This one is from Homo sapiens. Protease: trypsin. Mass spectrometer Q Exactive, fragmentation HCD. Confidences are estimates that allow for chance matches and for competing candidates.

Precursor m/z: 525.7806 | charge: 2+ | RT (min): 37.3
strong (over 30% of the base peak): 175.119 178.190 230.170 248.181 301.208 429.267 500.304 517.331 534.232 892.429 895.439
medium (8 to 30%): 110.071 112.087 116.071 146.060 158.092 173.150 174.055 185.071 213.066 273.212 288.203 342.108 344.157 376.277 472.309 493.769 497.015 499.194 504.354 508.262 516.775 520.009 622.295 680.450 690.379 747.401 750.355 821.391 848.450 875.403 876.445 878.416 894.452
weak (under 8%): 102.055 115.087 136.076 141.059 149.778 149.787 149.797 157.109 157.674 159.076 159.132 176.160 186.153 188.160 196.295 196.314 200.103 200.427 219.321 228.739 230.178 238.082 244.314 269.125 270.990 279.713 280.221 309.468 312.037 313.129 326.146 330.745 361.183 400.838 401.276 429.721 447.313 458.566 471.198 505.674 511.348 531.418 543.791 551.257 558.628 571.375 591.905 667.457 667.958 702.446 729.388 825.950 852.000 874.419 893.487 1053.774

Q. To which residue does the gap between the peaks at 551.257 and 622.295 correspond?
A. Subtraction gives 71.038, which matches the residue mass of alanine (A) (71.037).

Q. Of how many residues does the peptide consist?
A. The peptide has 7 residues.

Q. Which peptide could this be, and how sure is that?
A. [TMT6plex]-AQAW[Trp->Kynurenin]GER (90%)

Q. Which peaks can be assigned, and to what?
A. imm. E 102.055, imm. R-NH3 112.087, y(1)-H2O 157.109, y(1)-NH3 158.092, y(1) 175.119, tag ion 230.170, a(1) 273.212, b(1) 301.208, y(3)-NH3 344.157, y(3) 361.183, a(2) 401.276, b(2) 429.267, a(3) 472.309, b(3) 500.304, precursor-H2O^2 516.775, y(4)-NH3 534.232, y(4) 551.257, y(5) 622.295, b(4) 690.379, b(5)-H2O 729.388, b(5) 747.401, y(6) 750.355, a(6) 848.450, b(6) 876.445

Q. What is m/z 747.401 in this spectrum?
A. Assignment for m/z 747.401: b(5), i.e. the first 5 residues (AQAWG), charge 1+.